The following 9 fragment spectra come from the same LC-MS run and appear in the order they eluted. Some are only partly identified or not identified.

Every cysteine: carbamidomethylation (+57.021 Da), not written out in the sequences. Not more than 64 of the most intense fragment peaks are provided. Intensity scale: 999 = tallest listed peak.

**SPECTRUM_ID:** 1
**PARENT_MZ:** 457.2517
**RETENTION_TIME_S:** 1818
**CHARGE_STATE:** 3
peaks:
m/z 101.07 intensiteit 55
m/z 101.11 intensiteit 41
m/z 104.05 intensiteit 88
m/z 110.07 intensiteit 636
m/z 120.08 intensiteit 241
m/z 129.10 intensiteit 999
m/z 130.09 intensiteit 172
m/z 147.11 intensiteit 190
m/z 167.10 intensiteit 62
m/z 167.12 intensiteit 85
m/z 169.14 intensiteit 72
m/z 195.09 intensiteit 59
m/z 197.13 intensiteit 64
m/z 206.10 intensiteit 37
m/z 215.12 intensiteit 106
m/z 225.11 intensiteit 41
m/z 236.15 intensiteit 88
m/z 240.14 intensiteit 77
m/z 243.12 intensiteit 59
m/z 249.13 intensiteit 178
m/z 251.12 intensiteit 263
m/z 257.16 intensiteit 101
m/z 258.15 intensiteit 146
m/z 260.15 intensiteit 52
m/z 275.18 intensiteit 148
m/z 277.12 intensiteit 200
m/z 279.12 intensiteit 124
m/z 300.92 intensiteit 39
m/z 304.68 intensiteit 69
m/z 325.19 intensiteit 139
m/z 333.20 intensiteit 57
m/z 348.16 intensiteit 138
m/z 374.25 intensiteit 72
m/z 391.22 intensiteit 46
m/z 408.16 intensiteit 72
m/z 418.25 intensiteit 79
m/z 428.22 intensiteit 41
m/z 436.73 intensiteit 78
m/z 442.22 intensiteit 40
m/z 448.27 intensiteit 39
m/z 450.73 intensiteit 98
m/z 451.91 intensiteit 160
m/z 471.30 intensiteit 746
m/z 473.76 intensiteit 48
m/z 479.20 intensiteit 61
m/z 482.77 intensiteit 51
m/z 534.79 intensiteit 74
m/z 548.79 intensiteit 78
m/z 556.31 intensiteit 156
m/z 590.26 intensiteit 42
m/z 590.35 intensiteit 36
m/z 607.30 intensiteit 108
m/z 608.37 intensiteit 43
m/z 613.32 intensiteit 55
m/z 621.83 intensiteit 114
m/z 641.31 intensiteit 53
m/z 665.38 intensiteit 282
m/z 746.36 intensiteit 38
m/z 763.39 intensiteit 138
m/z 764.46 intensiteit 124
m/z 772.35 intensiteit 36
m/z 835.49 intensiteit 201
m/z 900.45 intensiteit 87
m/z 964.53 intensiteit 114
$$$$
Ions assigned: no ion series assigned
ID: unidentified

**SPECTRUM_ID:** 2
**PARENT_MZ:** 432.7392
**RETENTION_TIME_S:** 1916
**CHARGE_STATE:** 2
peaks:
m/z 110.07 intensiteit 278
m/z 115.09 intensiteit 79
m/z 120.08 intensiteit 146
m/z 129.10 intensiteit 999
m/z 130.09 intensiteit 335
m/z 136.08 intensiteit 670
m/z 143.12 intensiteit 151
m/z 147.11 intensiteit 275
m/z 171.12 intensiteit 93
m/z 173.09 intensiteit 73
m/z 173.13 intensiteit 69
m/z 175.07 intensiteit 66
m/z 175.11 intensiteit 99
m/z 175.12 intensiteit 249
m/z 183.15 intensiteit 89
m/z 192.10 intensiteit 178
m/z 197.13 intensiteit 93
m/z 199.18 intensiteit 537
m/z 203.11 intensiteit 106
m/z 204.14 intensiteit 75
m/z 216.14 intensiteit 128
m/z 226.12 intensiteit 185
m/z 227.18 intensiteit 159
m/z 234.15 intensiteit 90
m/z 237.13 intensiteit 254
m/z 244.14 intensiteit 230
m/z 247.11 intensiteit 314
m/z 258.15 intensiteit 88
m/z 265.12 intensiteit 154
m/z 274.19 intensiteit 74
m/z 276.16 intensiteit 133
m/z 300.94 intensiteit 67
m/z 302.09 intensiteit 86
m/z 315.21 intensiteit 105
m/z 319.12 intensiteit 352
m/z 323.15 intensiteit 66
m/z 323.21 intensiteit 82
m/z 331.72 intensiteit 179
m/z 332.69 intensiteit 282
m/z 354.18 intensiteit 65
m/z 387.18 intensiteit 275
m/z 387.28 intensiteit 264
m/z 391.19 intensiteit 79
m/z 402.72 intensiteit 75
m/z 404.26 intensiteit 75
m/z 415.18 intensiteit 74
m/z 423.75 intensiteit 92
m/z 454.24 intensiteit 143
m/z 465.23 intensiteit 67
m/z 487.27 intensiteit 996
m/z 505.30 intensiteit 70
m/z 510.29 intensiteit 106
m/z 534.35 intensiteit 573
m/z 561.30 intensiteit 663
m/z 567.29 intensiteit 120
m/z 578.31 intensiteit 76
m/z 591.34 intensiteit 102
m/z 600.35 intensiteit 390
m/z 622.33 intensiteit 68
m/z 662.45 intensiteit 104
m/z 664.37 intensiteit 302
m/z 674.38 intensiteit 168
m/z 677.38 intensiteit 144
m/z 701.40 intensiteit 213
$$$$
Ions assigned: 487.27 = y4 | 136.08 = imm Y | 600.35 = y5 | 247.11 = b2-H2O | 237.13 = a2 | 175.12 = y1 | 244.14 = y4++ | 701.40 = y6 | 265.12 = b2
ID: YTLPQSR
Probability correct: 0.35
Next best: none

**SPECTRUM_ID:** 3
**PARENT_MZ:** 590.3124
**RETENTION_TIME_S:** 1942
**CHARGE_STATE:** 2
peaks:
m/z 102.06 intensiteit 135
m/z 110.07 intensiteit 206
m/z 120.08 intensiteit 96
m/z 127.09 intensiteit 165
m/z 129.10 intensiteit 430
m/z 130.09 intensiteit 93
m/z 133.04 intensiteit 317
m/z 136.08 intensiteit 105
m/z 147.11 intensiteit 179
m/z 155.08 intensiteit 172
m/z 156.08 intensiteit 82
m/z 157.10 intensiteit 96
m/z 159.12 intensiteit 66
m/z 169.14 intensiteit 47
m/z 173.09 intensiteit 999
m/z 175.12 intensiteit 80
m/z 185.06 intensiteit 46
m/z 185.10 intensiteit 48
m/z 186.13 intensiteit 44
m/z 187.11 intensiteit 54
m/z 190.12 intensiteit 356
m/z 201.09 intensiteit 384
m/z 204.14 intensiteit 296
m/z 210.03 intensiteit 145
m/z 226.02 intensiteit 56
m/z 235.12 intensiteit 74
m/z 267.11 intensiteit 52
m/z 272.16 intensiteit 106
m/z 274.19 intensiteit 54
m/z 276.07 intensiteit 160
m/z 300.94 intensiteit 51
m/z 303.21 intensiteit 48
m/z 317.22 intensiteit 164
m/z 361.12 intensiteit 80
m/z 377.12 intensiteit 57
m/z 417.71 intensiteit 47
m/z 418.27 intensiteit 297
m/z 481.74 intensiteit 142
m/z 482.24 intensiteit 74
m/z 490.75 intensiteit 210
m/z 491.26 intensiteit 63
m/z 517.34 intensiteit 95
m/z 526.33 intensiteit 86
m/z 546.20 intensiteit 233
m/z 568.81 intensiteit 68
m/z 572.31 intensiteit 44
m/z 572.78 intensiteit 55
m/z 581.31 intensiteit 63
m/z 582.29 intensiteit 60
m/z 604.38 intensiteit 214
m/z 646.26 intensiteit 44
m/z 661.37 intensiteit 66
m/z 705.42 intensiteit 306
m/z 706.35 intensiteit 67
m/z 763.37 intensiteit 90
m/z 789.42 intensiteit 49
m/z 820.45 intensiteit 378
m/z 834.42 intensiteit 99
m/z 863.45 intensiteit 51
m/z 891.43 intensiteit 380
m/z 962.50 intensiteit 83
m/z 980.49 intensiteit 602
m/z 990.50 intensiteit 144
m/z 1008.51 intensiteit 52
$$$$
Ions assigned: no ion series assigned
ID: not identified

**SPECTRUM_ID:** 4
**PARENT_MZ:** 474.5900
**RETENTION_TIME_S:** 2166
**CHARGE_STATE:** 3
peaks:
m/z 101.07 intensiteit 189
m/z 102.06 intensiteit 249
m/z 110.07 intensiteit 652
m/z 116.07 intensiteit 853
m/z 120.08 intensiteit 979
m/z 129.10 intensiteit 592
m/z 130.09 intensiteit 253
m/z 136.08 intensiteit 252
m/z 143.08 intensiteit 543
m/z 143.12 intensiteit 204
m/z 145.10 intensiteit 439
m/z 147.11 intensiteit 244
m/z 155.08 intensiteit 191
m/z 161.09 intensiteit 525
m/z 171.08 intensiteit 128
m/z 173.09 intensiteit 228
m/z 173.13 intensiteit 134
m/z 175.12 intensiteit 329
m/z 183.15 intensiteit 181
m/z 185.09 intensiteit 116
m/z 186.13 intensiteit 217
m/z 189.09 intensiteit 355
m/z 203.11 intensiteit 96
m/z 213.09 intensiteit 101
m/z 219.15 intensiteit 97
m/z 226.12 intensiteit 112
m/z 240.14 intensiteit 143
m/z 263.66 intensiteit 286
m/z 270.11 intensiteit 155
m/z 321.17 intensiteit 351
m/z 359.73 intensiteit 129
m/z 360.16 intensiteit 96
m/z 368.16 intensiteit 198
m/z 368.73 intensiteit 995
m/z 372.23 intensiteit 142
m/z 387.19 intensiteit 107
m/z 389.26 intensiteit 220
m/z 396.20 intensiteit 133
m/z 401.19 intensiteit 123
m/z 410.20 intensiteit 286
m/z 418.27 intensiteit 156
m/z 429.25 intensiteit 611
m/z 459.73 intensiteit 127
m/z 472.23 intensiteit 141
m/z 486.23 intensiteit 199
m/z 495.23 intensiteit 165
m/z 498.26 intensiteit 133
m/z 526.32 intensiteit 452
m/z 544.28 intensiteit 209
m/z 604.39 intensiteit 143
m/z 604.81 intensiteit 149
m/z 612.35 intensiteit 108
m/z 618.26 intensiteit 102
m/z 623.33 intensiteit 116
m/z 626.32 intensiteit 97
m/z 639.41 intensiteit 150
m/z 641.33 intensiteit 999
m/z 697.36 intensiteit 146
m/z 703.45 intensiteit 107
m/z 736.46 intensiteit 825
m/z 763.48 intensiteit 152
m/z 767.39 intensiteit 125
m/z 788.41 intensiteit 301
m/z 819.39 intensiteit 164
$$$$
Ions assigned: no ion series assigned
ID: not identified

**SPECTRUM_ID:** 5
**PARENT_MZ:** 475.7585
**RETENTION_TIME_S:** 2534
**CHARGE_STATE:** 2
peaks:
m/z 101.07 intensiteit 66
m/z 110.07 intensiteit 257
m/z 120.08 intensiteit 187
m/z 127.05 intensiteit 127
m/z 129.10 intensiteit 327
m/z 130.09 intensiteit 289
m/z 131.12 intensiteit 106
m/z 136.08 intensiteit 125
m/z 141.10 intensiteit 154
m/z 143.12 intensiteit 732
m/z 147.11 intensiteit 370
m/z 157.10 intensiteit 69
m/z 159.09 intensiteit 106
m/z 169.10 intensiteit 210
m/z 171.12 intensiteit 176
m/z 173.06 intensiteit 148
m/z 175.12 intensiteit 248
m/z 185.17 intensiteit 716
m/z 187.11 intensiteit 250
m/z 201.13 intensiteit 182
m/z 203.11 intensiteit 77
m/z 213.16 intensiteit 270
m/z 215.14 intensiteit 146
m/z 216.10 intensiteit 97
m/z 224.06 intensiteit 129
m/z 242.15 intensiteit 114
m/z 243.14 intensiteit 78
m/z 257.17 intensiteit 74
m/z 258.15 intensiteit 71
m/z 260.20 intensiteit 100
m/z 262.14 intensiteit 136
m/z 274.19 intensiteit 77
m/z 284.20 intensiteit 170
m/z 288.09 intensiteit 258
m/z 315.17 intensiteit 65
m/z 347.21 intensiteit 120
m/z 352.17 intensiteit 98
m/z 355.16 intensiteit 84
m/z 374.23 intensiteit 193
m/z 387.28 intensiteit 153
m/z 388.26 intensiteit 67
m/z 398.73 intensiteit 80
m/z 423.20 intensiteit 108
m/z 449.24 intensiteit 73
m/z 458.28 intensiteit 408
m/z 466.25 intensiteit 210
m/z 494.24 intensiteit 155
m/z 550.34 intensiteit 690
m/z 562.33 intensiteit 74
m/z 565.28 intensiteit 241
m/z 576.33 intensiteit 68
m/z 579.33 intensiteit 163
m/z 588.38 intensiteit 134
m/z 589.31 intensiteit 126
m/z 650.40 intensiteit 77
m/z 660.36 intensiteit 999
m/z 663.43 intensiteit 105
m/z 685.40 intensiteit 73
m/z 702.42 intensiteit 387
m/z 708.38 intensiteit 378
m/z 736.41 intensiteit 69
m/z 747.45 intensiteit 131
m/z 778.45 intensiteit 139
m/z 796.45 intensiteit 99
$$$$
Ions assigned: 550.34 = y4 | 288.09 = b3 | 175.12 = y1 | 387.28 = y3 | 173.06 = b2 | 778.45 = y6 | 136.08 = imm Y | 663.43 = y5 | 274.19 = y2 | 257.17 = y2-NH3
ID: GDDIYIVR
Probability correct: 0.90
Next best: none
Theoretical neutral mass: 949.4869 Da; Cleavages seen: 6 of 7
Probably mixed in: DVHAAAIPAVSAPHLGSASK (4+), giving 147.11 = y1 | 352.17 = b3 | 423.20 = b4 | 449.24 = y5 | 494.24 = b5 | 562.33 = y6 | 565.28 = b6 | 796.45 = y8

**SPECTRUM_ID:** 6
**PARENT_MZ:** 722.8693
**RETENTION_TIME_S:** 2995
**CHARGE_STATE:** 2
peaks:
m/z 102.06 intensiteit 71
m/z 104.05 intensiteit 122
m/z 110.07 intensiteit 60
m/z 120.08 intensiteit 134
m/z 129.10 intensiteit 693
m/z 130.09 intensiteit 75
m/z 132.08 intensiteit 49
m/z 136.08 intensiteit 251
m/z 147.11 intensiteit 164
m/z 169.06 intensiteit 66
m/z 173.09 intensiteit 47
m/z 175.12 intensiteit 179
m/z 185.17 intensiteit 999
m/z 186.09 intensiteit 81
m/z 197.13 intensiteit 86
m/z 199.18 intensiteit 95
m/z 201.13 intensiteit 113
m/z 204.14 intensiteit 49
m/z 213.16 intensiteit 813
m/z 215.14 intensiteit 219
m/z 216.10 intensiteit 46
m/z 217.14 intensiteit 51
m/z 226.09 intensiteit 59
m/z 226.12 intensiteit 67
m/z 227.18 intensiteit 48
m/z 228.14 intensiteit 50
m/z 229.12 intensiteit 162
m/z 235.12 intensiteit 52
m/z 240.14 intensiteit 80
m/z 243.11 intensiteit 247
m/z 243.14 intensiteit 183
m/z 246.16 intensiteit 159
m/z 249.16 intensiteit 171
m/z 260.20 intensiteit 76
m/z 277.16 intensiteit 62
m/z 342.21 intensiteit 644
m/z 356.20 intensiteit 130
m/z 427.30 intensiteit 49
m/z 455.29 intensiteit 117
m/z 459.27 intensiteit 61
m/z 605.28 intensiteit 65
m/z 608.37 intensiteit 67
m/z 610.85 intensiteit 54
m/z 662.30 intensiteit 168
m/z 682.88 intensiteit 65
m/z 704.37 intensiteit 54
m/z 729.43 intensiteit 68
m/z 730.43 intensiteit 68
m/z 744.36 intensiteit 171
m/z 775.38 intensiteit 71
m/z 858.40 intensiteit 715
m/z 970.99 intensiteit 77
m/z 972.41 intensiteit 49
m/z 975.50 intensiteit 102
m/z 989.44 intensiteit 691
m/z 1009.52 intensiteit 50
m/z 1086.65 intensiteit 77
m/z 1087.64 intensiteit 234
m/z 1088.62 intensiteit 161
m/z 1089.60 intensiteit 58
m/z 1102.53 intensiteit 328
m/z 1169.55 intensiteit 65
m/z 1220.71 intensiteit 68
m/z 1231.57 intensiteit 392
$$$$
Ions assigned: no ion series assigned
ID: unidentified

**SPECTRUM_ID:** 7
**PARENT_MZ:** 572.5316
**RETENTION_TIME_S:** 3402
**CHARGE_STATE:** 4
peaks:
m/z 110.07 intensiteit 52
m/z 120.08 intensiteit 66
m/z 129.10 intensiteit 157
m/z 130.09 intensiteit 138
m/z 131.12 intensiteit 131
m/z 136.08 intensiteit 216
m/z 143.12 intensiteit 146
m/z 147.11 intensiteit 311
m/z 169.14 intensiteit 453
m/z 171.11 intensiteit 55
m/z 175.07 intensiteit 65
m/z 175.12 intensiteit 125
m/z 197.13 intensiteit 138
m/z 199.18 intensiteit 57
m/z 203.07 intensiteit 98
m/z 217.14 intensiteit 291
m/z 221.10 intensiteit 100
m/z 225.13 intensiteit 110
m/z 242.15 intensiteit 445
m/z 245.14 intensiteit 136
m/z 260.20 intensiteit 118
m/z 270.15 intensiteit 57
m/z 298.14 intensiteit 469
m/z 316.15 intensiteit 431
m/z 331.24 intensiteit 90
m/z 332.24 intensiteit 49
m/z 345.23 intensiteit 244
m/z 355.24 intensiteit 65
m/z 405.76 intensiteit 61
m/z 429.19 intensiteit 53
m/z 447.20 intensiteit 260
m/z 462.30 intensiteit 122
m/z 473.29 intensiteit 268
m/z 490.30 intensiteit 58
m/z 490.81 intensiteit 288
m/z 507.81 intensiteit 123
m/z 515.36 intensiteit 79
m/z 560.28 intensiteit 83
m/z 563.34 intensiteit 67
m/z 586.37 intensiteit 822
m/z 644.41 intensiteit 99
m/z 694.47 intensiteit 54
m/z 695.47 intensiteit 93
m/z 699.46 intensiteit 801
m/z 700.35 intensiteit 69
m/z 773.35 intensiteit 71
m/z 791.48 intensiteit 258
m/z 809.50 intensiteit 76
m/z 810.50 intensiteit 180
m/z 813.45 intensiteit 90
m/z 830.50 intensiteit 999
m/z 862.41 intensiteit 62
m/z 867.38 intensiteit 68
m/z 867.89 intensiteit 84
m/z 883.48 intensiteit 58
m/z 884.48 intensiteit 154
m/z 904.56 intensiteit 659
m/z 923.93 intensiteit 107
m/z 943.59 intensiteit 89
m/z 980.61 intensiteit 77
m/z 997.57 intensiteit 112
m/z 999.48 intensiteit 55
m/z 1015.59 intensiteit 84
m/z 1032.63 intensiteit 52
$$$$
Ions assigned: no ion series assigned
ID: not identified

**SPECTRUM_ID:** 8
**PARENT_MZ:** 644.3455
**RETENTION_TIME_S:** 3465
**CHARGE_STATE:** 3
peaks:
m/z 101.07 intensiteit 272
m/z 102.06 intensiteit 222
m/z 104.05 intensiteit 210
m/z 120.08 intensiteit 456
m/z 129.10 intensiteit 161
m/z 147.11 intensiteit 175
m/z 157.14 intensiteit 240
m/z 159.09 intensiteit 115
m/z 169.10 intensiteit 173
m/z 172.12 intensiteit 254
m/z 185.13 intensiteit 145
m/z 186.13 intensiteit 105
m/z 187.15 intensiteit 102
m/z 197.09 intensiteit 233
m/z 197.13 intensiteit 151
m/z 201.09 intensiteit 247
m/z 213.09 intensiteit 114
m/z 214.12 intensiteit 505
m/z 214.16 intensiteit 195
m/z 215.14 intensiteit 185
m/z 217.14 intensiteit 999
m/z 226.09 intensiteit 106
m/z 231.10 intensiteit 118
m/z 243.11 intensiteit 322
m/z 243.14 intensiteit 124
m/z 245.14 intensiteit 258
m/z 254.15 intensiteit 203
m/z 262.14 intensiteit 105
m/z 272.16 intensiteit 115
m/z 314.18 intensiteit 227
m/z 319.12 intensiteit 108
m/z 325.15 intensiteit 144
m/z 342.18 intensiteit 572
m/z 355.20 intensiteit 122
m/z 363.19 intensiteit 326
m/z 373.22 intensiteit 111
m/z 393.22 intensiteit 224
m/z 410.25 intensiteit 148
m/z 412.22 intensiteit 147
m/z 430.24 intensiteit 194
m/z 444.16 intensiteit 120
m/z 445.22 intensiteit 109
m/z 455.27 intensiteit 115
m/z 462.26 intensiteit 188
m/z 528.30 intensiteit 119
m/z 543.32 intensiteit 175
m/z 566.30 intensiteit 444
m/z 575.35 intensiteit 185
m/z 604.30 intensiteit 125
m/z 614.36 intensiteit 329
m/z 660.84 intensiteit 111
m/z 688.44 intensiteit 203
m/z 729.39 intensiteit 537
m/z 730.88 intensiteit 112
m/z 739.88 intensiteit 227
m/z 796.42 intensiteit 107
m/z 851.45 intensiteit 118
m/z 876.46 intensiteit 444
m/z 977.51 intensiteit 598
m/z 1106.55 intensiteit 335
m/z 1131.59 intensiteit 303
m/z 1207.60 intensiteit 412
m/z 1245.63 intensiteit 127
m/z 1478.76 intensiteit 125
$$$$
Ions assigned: no ion series assigned
ID: unassigned

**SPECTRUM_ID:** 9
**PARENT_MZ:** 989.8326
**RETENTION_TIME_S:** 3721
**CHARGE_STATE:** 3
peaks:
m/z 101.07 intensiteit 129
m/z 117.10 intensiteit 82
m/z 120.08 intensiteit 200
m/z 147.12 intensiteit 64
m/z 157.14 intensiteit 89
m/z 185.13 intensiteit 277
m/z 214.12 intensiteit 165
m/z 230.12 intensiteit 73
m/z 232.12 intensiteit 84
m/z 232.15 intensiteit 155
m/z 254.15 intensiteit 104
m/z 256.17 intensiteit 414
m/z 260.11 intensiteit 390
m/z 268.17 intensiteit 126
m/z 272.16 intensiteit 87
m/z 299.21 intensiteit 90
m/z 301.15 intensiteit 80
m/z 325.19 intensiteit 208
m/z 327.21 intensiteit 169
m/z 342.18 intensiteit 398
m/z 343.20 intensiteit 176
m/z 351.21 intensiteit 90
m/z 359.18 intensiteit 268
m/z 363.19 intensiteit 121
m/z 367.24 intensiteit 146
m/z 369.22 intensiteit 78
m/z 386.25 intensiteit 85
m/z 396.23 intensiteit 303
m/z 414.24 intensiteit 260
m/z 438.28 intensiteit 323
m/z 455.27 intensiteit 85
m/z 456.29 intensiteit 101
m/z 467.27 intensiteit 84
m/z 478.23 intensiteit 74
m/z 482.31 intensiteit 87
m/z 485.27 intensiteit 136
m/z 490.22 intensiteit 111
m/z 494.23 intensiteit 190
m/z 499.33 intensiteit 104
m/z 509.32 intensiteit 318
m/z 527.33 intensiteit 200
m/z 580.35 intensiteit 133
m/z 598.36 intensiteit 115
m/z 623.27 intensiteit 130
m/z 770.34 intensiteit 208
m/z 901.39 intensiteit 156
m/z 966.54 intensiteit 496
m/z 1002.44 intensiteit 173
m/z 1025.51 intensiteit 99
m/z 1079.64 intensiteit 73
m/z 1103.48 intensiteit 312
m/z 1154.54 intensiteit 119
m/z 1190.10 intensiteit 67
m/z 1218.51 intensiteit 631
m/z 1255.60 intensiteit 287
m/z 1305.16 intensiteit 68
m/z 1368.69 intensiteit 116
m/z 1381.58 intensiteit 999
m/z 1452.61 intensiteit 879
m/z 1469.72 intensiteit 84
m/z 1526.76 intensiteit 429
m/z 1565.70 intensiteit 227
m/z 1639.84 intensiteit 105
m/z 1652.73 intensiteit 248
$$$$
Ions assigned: 966.54 = y8 | 260.11 = b2 | 359.18 = b3 | 120.08 = imm F | 101.07 = imm Q | 1154.54 = b10-NH3 | 490.22 = b4 | 232.12 = a2 | 1079.64 = y9 | 1305.16 = y22++ | 1190.10 = y20++ | 147.12 = y1
ID: VCVMVNSLMHNQQM(ox)EAIPDYLAFLK
Probability correct: 0.50
Next best: VCVMVNSLM(ox)HNQQMEAIPDYLAFLK (0.10)
Too few site-determining ions to place the modification firmly.
Probably mixed in: LAAASLAYDTTMFEMMGR (2+), giving 185.13 = b2 | 232.15 = y2 | 256.17 = b3 | 327.21 = b4 | 363.19 = y3 | 414.24 = b5 | 494.23 = y4 | 527.33 = b6 | 598.36 = b7 | 623.27 = y5 | 770.34 = y6 | 901.39 = y7 | 1002.44 = y8 | 1103.48 = y9 | 1218.51 = y10 | 1381.58 = y11 | 1452.61 = y12 | 1565.70 = y13 | 1652.73 = y14

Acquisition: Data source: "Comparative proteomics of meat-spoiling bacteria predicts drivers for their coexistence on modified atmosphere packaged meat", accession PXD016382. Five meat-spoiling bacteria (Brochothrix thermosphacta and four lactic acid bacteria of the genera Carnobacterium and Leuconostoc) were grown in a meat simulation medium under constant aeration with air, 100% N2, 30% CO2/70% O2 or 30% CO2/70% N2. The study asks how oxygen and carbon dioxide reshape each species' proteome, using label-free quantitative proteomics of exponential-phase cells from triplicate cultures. Sample conditions: material: bacterial cells; medium: meat simulation medium; time: exponential growth phase. The peptides come from proteins digested with trypsin. These are HCD spectra acquired on Q Exactive HF-X.